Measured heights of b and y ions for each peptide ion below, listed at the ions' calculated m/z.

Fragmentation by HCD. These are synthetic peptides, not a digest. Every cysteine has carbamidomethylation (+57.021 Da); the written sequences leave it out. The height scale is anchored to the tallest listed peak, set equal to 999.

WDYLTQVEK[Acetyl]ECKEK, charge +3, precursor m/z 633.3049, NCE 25
147.113 30 y1
276.155 10 y2
302.114 190 b2
432.218 30 y6^2
465.177 60 b3
496.740 20 y7^2
546.274 50 y8^2
564.281 20 y4
610.303 80 y9^2
660.827 440 y10^2
693.324 30 y5
717.369 490 y11^2
798.901 999 y12^2
856.414 859 y13^2
863.429 40 y6
876.401 70 b13^2
992.472 70 y7
1091.540 40 y8
1219.599 20 y9
1320.646 20 y10

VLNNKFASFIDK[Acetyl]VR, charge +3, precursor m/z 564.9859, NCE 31
175.119 80 y1
213.160 140 b2
274.187 80 y2
280.164 20 y4^2
327.203 20 b3
336.706 50 y5^2
410.240 20 y6^2
441.246 30 b4
444.293 270 y3
559.320 999 y4
569.341 30 b5
626.856 100 y10^2
672.404 619 y5
683.878 50 y11^2
716.409 50 b6
740.899 240 y12^2
787.446 60 b7
797.441 130 y13^2
819.472 210 y6
874.478 110 b8
906.504 270 y7
977.541 320 y8
1021.547 90 b9
1124.610 310 y9
1252.705 30 y10

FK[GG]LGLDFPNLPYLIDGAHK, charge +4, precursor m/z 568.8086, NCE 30
147.113 100 y1
206.619 20 y4^2
264.132 20 y5^2
284.172 30 y2
320.674 80 y6^2
377.216 40 y7^2
390.214 140 b2
394.719 110 b6^2
412.230 240 y4
446.579 370 y12^3
468.253 40 b7^2
495.601 30 y13^3
503.298 130 b3
507.274 450 y9^2
527.257 480 y5
560.319 70 b4
563.816 140 y10^2
573.801 40 b9^2
620.838 50 y11^2
640.341 390 y6
669.364 999 y12^2
673.403 110 b5
742.898 120 y13^2
753.425 200 y7
788.430 609 b6
885.465 40 y16^2
916.489 160 y8
935.499 250 b7
1013.541 899 y9
1126.625 80 y10
1146.594 40 b9
1240.668 30 y11

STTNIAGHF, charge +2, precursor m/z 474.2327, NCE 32
166.086 80 y1
189.087 400 b2
303.145 549 y2
360.167 539 y3
380.193 30 y7^2
404.178 70 b4
431.204 999 y4
517.262 30 b5
544.288 430 y5
658.331 450 y6
759.378 579 y7
860.426 30 y8

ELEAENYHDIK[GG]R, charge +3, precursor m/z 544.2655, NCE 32
175.119 120 y1
243.134 110 b2
391.717 300 y5^2
417.257 110 y2
473.249 200 y6^2
530.270 360 y7^2
530.341 140 y3
594.791 430 y8^2
630.310 999 y9^2
645.368 470 y4
694.831 609 y10^2
751.373 50 y11^2
782.427 500 y5
945.490 170 y6
1059.533 90 y7
1188.576 30 y8
1214.532 30 b10

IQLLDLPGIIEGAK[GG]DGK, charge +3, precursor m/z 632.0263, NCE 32
147.113 20 y1
204.134 140 y2
242.150 759 b2
316.672 20 y5^2
319.161 120 y3
345.182 30 y6^2
355.234 270 b3
409.704 30 y7^2
466.246 110 y8^2
468.318 60 b4
551.299 20 y10^2
561.299 170 y4
583.345 270 b5
599.825 839 y11^2
656.367 150 y12^2
689.358 999 y6
696.429 310 b6
713.880 20 y13^2
770.422 50 y14^2
818.400 949 y7
826.965 40 y15^2
850.503 430 b8
931.484 689 y8
963.587 210 b9
1044.568 60 y9
1101.590 160 y10
1198.643 659 y11
1311.727 10 y12
1426.754 40 y13

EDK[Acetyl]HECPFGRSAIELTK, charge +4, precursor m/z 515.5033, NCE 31
147.113 200 y1
248.160 150 y2
361.245 90 y3
406.900 230 y11^3
460.243 20 y12^3
487.785 300 y9^2
490.287 70 y4
548.944 150 y14^3
561.319 330 y10^2
603.371 20 y5
605.645 90 y15^3
609.846 999 y11^2
643.988 80 y16^3
689.861 80 y12^2
754.382 50 y13^2
785.359 20 b13^2
822.912 40 y14^2
849.881 20 b14^2

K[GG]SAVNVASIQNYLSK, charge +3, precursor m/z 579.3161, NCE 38
147.113 90 y1
234.145 280 y2
250.645 20 b4^2
307.666 50 b5^2
330.177 60 b2
347.229 150 y3
357.201 50 b6^2
401.214 180 b3
500.283 280 b4
510.292 160 y4
614.326 999 b5
624.335 250 y5
668.367 40 y12^2
713.394 400 b6
752.394 330 y6
784.431 40 b7
865.478 110 y7
871.463 50 b8
952.510 320 y8
1023.547 90 y9

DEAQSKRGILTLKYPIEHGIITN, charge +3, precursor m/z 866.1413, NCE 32
133.061 470 y1
234.108 764 y2
245.077 881 b2
316.114 323 b3
347.193 118 y3
444.173 88 b4
493.257 118 b9^2
531.205 29 b5
549.799 176 b10^2
600.323 235 b11^2
654.357 235 y6
656.865 323 b12^2
720.912 999 b13^2
783.400 118 y7
802.444 881 b14^2
815.401 59 b7
850.970 147 b15^2
907.512 147 b16^2
972.033 206 b17^2
985.506 147 b9
993.536 764 y9
1040.563 323 b18^2
1069.074 323 b19^2
1098.590 264 b10
1125.616 382 b20^2
1156.600 382 y10
1182.158 206 b21^2
1199.638 88 b11
1284.695 264 y11
1312.722 235 b12
1440.817 118 b13
1603.880 59 b14

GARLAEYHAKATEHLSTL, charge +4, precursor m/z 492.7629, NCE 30
129.066 20 b2
132.102 689 y1
233.150 190 y2
235.148 20 b5^2
285.167 30 b3
299.669 10 b6^2
398.251 10 b4
436.230 100 y8^2
449.730 260 b8^2
469.288 40 b5
485.249 190 b9^2
500.277 20 y9^2
512.595 999 b14^3
549.296 110 b10^2
550.290 869 b15^3
579.301 829 b16^3
584.815 40 b11^2
598.331 480 b6
604.325 90 y11^2
612.983 280 b17^3
699.860 90 b13^2
761.394 170 b7
768.389 400 b14^2
824.931 40 b15^2
898.453 30 b8

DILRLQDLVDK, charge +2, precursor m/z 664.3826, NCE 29
147.113 549 y1
229.118 100 b2
262.140 979 y2
361.208 100 y3
474.292 549 y4
606.869 460 y10^2
739.446 120 b6
830.462 70 y7
854.473 999 b7
967.557 579 b8
1066.625 989 b9
1181.652 659 b10

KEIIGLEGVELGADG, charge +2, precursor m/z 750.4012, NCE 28
191.066 999 y2
258.145 120 b2
262.103 250 y3
319.125 410 y4
371.229 360 b3
392.234 10 b7^2
420.745 50 b8^2
432.209 539 y5
470.279 100 b9^2
484.313 509 b4
534.800 290 b10^2
541.334 190 b5
561.251 230 y6
591.342 110 b11^2
619.853 190 b12^2
654.419 450 b6
660.320 20 y7
712.885 60 b14^2
717.341 70 y8
783.461 370 b7
840.483 210 b8
846.384 100 y9
939.551 599 b9
959.468 10 y10
1016.490 80 y11
1068.594 959 b10
1129.573 40 y12
1181.678 440 b11
1238.699 230 b12
1309.736 130 b13

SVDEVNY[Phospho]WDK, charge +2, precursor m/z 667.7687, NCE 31
147.113 280 y1
187.108 480 b2
302.135 270 b3
431.177 80 b4
448.219 180 y3
691.249 70 y4
805.292 689 y5
904.360 490 y6
1033.403 180 y7
1148.430 999 y8